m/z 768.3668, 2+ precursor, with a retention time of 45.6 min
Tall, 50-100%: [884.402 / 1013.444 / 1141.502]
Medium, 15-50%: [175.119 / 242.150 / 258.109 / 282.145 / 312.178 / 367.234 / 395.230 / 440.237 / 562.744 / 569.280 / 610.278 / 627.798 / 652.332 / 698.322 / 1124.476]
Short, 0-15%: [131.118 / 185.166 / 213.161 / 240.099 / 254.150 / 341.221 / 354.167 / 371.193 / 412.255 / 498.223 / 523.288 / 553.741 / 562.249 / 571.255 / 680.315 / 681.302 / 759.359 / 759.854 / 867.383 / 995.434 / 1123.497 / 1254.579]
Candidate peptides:
1) (pyro)-QAVLQEWEEQHR (confidence 0.99)
Chemical formula: C67H98N20O22
Theoretical neutral mass: 1534.7165 Da
Error: +1.7 ppm
Explained intensity: 95%
Protein: Chondroitin sulfate N-acetylgalactosaminyltransferase 1 (CSGALNACT1, Q8TDX6)
Protein's organism: Homo sapiens
Precursor neutral mass: 1534.719 Da
Order taken from the database: Q1-V3
Peaks accounted for: 175.119 (y1+); 312.178 (y2+); 440.237 (y3+); 569.280 (y4+); 698.322 (y5+); 884.402 (y6+); 1013.444 (y7+); 1141.502 (y8+); 571.255 (y8++); 1254.579 (y9+); 627.798 (y9++); 282.145 (b3+); 395.230 (b4+); 523.288 (b5+); 652.332 (b6+); 680.315 (y5-H2O+); 867.383 (y6-NH3+); 995.434 (y7-H2O+); 498.223 (y7-H2O++); 1123.497 (y8-H2O+); 1124.476 (y8-NH3+); 562.249 (y8-H2O++); 562.744 (y8-NH3++); 254.150 (a3+); 367.234 (a4+); 759.359 (parent-H2O++); 759.854 (parent-NH3++); 185.166 (int(VL-CO)); 213.161 (int(VL)); 240.099 (int(QE-H2O)); 242.150 (int(LQ)); 258.109 (int(QE)); 341.221 (int(VLQ)); 371.193 (int(LQE)); 412.255 (int(AVLQ))

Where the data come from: The sample was taken from Homo sapiens. Note that fragmentation was by HCD.